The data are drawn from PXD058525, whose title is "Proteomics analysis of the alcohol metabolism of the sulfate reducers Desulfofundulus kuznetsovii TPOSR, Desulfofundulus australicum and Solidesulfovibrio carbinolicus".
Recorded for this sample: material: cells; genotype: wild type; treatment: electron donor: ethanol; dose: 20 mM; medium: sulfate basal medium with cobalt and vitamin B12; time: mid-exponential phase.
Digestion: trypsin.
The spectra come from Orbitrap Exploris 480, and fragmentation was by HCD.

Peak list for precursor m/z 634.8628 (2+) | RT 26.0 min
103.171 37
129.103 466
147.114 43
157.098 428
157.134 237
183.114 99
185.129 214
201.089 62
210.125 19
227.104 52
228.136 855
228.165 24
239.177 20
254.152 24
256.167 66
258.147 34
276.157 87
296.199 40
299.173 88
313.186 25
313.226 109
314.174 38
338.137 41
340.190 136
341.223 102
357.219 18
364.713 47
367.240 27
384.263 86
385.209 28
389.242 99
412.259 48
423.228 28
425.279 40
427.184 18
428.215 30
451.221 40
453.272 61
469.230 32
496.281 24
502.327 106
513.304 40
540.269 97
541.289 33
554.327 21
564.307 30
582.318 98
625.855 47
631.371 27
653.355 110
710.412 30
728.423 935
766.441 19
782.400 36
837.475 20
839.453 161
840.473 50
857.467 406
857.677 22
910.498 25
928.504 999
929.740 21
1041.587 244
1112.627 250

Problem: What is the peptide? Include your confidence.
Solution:
#1 GVALAEPELIEK | 99%

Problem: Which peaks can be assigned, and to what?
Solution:
mz,ion
928.504,y8
728.423,y6
228.136,b3
129.103,a2
157.098,b2
857.467,y7
1112.627,y10
1041.587,y9
157.134,AL-CO internal
185.129,AL internal
839.453,y7-H2O
340.190,PEL internal
313.226,a4
502.327,y4
341.223,b4
389.242,y3
582.318,PELIE internal
276.157,y2
384.263,a5
256.167,ALA internal
201.089,AE internal
453.272,PELI internal
227.104,EP internal
412.259,b5
364.713,y6(2+)
625.855,precursor-H2O(2+)
147.114,y1
314.174,LAE internal
258.147,y2-H2O
469.230,EPEL internal
710.412,y6-H2O
385.209,ALAE internal
631.371,y5
910.498,y8-H2O
210.125,b3-H2O
427.184,AEPE internal

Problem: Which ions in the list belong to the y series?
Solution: y1, y2, y3, y4, y5, y6, y7, y8, y9 and y10.

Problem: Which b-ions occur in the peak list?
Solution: b2, b3, b4 and b5.